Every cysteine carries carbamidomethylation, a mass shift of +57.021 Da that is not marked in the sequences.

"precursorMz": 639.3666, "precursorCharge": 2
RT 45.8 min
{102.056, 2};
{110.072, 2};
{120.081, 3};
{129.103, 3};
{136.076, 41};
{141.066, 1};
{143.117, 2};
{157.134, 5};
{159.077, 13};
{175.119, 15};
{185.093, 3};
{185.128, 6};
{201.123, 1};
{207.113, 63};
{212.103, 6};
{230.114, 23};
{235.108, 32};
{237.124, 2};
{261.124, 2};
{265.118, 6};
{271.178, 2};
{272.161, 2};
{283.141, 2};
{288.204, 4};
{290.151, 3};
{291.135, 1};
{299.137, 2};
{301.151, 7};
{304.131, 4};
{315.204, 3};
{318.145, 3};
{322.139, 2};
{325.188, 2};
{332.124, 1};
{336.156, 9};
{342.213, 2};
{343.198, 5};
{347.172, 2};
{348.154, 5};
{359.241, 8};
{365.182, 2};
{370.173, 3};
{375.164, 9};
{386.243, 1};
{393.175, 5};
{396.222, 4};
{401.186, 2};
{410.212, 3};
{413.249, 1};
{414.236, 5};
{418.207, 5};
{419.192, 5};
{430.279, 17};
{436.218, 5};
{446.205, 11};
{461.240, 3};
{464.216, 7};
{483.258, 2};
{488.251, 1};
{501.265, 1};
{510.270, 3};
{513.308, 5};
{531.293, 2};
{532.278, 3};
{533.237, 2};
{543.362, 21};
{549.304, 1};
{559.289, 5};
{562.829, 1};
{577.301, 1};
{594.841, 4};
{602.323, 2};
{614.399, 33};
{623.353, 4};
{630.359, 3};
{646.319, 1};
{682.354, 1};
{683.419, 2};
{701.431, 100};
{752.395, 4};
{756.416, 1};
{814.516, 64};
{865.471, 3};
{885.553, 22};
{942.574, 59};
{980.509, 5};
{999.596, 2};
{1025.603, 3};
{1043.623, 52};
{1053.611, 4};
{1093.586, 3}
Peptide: AYTGALSALAALR
Reliability: 0.99
Formula: C57H96N16O17
Share of listed intensity explained: 85%
Neutral mass: 1276.719 Da
Order taken from the database: A1-Y2
Identified fragments:
imm(Y) 136.08
internal-TG-H2O 141.07
internal-AL-CO 157.13
internal-TG 159.08
y1+ 175.12
internal-AL 185.13
internal-LS 201.12
a2+ 207.11
internal-TGA-H2O 212.10
internal-TGA 230.11
b2+ 235.11
internal-YT-CO 237.12
internal-YT 265.12
y2-NH3+ 271.18
internal-ALS 272.16
y2+ 288.20
internal-YTG-H2O 304.13
b3-H2O+ 318.15
internal-YTG 322.14
b3+ 336.16
y3-NH3+ 342.21
internal-TGAL 343.20
y3+ 359.24
a4+ 365.18
b4-H2O+ 375.16
b4+ 393.18
y4-NH3+ 413.25
y4+ 430.28
a5+ 436.22
b5-H2O+ 446.21
b5+ 464.22
y11-H2O++ 513.31
y5+ 543.36
a6+ 549.30
b6-H2O+ 559.29
b6+ 577.30
y12-H2O++ 594.84
y6+ 614.40
p-H2O++ 630.36
b7-H2O+ 646.32
y7-H2O+ 683.42
y7+ 701.43
y8+ 814.52
y9+ 885.55
y10+ 942.57
y11-H2O+ 1025.60
y11+ 1043.62

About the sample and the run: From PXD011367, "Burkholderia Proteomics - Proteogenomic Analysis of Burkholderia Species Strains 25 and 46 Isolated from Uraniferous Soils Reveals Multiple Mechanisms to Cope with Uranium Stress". Sample species: Burkholderia sp. H5.7(2011). Recorded for this sample: strain: SRS-46; genome: SAMN08567954; material: cells; treatment: untreated (no uranium); dose: 0 µM uranium; time: 1 day; medium: 4 M medium with 0.04% yeast extract. Enzyme used for proteolysis: trypsin. Mass spectrometer used: Q Exactive.